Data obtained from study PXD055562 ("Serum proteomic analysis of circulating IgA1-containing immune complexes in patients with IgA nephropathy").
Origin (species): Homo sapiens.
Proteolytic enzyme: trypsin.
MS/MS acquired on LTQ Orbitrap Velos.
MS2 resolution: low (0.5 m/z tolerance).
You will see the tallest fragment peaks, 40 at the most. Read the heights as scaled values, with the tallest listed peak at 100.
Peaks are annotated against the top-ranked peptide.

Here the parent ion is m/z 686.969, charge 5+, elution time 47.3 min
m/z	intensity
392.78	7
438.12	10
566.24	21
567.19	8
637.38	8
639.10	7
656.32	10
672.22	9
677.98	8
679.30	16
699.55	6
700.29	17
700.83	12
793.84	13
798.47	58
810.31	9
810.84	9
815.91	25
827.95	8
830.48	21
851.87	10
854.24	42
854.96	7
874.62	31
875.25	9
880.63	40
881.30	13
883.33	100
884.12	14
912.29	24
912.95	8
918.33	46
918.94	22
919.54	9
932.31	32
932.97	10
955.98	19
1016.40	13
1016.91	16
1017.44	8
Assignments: 438.12 (y4); 679.30 (y6); 810.31 (y15++); 918.94 (y17++); 1016.91 (y19++); 815.91 (y22+++); 854.24 (y23+++); 883.33 (y24+++); 932.31 (y25+++); 637.38 (b6); 392.78 (b7++); 700.29 (b12++); 798.47 (b14++); 827.95 (b22+++); 880.63 (b24+++); 566.24 (y5 or b5); 955.98 (y26+++ or b26+++)
Possible identities:
  LKKPVAFSDYIHPVCLPDRETAASLLQAGYK: 99%
Formula: C157H248N40O44S | Theoretical neutral mass: 3429.8119 Da | Bond coverage: 11 of 30 | Protein's organism: Homo sapiens | Measured neutral mass: 3429.809 Da | Residues the ladder does not order: L1-A6, Y10-H12, P13-V14, C15-L16, P17-A22, A23-S24, L26-Q27, A28-K31